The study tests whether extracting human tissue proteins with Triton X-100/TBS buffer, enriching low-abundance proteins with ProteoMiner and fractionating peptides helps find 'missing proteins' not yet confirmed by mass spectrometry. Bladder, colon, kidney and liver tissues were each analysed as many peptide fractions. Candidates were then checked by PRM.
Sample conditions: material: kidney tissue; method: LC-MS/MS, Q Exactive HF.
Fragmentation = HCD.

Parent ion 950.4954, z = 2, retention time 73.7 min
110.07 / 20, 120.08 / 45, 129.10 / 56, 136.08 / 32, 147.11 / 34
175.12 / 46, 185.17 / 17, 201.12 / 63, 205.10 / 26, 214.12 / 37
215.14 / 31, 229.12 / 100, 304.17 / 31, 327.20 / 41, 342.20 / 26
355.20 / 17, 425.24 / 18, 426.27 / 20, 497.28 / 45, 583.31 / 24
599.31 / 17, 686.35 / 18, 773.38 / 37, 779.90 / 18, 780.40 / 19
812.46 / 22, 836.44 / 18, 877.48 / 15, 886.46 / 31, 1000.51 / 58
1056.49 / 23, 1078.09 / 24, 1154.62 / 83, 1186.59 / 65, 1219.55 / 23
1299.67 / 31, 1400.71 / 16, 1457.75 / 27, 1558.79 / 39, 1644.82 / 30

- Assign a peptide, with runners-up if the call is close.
  1. EVITGTLWNLSSHDSIK, probability 99%

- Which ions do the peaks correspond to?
  229.12 b2; 1186.59 y10; 201.12 a2; 1000.51 y9; 129.10 y1-H2O; 1558.79 y14; 773.38 y7; 147.11 y1; 215.14 internal IT; 886.46 y8; 1299.67 y11; 1457.75 y13; 342.20 b3; 583.31 b6-H2O; 110.07 imm. H; 780.40 y14++ isotope; 425.24 b4-H2O; 779.90 y14++; 836.44 y15++; 686.35 y6; 599.31 y5; 1400.71 y12

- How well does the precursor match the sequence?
  The error is +1.3 ppm relative to the theoretical m/z of 950.4942.

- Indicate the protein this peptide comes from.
  Catenin delta-1 (CTNND1, O60716), residues 470 to 486.

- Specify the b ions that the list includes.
  b2 and b3.

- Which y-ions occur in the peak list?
  y1, y5, y6, y7, y8, y9, y10, y11, y12, y13, y14 and y15.